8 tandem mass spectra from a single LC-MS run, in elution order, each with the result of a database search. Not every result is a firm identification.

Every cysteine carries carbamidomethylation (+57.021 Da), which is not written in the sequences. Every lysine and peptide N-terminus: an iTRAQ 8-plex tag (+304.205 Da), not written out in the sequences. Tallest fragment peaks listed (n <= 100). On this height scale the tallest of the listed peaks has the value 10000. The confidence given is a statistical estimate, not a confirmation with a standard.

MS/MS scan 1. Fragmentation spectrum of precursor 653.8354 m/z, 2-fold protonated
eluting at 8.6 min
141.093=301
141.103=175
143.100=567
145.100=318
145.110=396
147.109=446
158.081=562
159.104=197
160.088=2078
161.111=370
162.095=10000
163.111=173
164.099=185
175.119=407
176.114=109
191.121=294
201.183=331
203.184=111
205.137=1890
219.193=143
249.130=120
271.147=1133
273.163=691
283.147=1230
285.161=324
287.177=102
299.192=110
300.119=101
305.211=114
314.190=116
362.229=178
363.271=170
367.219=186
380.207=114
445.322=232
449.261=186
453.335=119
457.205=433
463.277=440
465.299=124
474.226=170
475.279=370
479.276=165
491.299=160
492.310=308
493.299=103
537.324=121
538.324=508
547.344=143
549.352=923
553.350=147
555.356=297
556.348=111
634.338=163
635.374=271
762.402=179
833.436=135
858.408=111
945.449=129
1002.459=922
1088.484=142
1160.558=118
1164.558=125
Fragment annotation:
175.119: y1
305.211: intact tag
362.229: b1
449.261: b2
457.205: y4-NH3
474.226: y4
634.338: b5
762.402: b7
833.436: b8
858.408: y10
945.449: y11
Peptide call: GSGGAAGAP[+15.9949]GER (40%)

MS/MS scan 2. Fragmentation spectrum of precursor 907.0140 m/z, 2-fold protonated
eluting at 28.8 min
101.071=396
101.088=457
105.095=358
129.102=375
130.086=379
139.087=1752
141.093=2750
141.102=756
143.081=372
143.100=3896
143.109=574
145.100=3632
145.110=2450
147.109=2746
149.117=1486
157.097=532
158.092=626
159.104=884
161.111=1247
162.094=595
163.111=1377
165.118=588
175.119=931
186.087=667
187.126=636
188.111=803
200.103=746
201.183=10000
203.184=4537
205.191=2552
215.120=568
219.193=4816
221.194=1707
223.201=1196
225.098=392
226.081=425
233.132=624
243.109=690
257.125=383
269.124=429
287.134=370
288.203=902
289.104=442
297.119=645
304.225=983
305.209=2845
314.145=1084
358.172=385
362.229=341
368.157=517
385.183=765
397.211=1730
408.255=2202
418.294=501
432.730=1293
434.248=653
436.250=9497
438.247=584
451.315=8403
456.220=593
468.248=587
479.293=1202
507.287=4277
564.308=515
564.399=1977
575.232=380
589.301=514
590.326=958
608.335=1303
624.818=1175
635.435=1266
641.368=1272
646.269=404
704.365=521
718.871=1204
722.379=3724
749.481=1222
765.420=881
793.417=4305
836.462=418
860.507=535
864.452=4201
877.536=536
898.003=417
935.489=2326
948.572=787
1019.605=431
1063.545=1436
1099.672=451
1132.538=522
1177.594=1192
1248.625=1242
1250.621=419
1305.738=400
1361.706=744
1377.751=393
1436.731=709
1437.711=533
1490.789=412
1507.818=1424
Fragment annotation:
101.071: imm. Q
257.125: internal-NAA
269.124: internal-ATN-H2O
287.134: internal-ATN
305.209: intact tag
314.145: internal-AQN
358.172: internal-ATNA
385.183: internal-AAQN
408.255: a1
436.250: b1
451.315: y1
479.293: a2
507.287: b2
564.399: y2
590.326: b3-H2O
608.335: b3
635.435: y3
704.365: b4-H2O
722.379: b4
749.481: y4
765.420: a5
793.417: b5
836.462: a6
860.507: y5-NH3
864.452: b6
877.536: y5
898.003: prec-NH3++
935.489: b7
948.572: y6
1019.605: y7
1063.545: b8
1177.594: b9
1248.625: b10
1305.738: y10
1361.706: b11
Peptide call: MATNAAAQNAIK isolated at M+1 (99%)

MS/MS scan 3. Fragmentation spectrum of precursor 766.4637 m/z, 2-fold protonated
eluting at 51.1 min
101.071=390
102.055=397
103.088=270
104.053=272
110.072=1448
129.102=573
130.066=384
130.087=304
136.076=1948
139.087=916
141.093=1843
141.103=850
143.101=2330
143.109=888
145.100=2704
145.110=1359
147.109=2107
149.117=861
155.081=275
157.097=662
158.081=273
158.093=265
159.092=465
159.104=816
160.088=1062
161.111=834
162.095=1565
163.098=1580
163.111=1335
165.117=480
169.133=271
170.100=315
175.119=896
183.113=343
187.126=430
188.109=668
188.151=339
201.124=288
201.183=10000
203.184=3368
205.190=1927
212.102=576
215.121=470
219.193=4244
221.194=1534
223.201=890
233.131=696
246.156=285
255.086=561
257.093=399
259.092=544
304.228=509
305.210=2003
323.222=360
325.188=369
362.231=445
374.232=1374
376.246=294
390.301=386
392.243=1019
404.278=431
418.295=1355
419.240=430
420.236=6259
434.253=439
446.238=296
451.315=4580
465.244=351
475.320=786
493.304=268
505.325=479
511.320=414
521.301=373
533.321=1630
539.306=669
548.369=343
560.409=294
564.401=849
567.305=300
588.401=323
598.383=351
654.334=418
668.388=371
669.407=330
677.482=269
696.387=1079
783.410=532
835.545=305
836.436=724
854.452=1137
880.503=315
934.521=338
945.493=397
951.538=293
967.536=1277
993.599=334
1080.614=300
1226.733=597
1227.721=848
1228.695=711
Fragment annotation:
136.076: imm. Y
305.210: intact tag
392.243: a1
420.236: b1
451.315: y1
505.325: a2
533.321: b2
564.401: y2
668.388: a3
677.482: y3
696.387: b3
783.410: b4
835.545: y5
836.436: b5-H2O
854.452: b5
967.536: b6
1080.614: b7
Peptide call: DLYSALIK isolated at M+1 (90%)

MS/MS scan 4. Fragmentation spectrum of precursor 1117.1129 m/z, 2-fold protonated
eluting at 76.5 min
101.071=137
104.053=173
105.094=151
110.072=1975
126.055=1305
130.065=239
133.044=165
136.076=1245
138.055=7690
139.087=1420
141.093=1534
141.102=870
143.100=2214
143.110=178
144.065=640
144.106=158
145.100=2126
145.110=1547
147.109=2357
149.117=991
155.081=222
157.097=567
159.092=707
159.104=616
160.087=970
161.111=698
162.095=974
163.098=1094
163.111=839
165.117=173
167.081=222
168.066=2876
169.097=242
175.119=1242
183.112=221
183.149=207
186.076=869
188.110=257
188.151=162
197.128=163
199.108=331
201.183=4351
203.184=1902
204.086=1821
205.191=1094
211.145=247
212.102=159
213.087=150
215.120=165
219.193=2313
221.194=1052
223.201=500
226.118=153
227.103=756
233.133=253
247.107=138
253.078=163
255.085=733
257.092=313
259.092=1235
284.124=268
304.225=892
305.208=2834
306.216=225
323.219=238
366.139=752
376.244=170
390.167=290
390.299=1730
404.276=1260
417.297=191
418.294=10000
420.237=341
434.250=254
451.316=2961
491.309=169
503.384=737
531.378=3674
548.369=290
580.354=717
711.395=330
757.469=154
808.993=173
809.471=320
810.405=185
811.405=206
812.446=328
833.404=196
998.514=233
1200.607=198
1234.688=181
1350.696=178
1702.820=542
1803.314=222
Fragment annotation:
104.053: imm. M
136.076: imm. Y
159.092: imm. W
305.208: intact tag
390.299: a1
418.294: b1
451.316: y1
503.384: a2
531.378: b2
580.354: y2
711.395: y3
757.469: b4
812.446: y4
998.514: y5
1234.688: b8
Peptide call: ILPEYLSNWTMEK isolated at M+1 (98%)

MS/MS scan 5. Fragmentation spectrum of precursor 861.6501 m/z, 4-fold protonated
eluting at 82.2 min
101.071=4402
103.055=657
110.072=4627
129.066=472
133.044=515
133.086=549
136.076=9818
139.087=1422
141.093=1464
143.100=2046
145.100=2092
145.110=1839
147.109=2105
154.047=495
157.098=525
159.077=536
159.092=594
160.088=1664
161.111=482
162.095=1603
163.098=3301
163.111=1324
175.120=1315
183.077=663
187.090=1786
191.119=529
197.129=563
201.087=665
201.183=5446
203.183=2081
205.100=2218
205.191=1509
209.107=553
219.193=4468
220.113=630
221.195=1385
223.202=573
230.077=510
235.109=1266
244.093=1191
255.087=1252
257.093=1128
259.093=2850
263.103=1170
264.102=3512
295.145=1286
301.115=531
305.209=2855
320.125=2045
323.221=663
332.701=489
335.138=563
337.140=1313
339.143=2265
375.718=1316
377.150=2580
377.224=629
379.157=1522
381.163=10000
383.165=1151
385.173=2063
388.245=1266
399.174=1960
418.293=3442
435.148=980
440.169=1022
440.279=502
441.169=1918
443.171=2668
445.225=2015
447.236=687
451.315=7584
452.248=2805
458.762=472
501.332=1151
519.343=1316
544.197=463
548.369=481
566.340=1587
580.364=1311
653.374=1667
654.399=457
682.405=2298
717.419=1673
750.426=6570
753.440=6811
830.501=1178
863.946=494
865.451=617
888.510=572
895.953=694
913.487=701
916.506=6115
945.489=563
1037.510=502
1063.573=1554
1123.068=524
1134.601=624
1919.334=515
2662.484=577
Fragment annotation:
136.076: imm. Y
230.077: internal-GGD
244.093: internal-GDA
301.115: internal-AGGD
305.209: intact tag
320.125: internal-FDG
375.718: y4++
418.293: b1
435.148: internal-DGFD
451.315: y1
501.332: b2-H2O
519.343: b2
566.340: y2
653.374: y3
682.405: b3
750.426: y4
753.440: b4
865.451: y5
888.510: a5
916.506: b5
1037.510: y7
1063.573: b6
1134.601: b7
Peptide call: LTYAYFAGGDAGDAFDGFDFGDDPSDK isolated at M+1 (99%)

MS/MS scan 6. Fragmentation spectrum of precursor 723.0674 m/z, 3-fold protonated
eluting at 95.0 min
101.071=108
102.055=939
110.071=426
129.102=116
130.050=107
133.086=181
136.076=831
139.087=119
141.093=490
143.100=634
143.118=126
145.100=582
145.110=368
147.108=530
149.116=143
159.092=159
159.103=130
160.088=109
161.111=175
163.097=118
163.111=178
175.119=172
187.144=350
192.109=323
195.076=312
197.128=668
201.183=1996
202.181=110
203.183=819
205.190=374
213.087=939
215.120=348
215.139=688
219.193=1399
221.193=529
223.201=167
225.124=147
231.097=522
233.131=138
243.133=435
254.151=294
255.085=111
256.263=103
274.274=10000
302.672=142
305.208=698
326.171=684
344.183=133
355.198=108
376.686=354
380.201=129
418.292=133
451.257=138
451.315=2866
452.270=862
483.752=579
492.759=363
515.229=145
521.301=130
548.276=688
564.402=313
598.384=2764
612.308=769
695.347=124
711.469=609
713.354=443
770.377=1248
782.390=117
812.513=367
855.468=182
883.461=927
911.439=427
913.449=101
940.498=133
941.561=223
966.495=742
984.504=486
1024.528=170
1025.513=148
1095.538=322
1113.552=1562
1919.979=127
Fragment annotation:
102.055: imm. E
451.315: y1
598.384: y2
612.308: b2
695.347: b3-H2O
711.469: y3
713.354: b3
770.377: b4
812.513: y4
855.468: a5
883.461: b5
941.561: y5
966.495: b6-H2O
984.504: b6
1095.538: b7-H2O
1113.552: b7
Peptide call: FCTGLTQ[+0.9840]IETLFK (90%)

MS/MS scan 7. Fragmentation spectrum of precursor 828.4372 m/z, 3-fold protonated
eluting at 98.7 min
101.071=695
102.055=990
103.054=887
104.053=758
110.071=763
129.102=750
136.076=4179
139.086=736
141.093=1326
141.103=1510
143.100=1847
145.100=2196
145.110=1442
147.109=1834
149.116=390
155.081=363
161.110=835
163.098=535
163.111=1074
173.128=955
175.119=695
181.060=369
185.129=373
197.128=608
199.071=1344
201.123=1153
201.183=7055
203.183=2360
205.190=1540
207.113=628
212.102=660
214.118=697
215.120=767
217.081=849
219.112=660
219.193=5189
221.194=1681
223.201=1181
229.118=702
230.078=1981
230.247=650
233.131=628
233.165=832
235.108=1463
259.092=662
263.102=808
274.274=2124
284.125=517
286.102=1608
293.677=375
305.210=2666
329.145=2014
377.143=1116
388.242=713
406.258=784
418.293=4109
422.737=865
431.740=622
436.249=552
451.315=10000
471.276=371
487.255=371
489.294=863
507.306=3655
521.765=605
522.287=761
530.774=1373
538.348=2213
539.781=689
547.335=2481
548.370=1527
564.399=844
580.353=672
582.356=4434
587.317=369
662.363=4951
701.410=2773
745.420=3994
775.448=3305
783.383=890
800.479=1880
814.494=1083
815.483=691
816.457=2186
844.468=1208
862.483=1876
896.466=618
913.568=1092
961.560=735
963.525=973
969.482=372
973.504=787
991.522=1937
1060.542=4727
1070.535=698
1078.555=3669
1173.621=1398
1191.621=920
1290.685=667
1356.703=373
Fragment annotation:
102.055: imm. E
104.053: imm. M
136.076: imm. Y
305.210: intact tag
329.145: internal-VND
377.143: internal-NDF
418.293: b1
451.315: y1
530.774: y6-H2O++
539.781: y6++
547.335: b2
582.356: y2
662.363: b3
745.420: y3
775.448: b4
816.457: y4
844.468: b5-H2O
862.483: b5
963.525: y5
973.504: b6-H2O
991.522: b6
1060.542: b7-H2O
1078.555: b7
1173.621: b8-H2O
Peptide call: LEDLSESIVNDFAYMK isolated at M+1 (95%)

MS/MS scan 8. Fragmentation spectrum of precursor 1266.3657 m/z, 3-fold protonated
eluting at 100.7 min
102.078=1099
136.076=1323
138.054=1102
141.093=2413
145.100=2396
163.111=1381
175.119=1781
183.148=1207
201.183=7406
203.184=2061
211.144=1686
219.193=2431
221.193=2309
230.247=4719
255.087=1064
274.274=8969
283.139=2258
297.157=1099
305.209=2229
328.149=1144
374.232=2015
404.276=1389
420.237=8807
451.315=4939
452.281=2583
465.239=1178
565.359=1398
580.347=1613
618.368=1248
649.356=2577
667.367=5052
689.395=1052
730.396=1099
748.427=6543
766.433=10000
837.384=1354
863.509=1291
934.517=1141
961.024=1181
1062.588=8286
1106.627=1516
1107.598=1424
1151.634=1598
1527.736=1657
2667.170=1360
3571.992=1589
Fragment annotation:
136.076: imm. Y
283.139: internal-QPG
297.157: internal-PAQ
305.209: intact tag
451.315: y1
452.281: b1
565.359: y2
580.347: b2
649.356: b3-H2O
667.367: b3
748.427: b4-H2O
766.433: b4
863.509: b5
934.517: b6
1062.588: b7
1106.627: y7
Peptide call: FQSVPAQPGQTSPLLQYFGILLDQGQLNK isolated at M+1 (85%)

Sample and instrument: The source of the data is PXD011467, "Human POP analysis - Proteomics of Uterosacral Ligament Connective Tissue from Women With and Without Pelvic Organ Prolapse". The specimen is from Homo sapiens. Sample conditions: material: uterosacral ligament connective tissue. The digestion used trypsin. Data acquired on Q Exactive.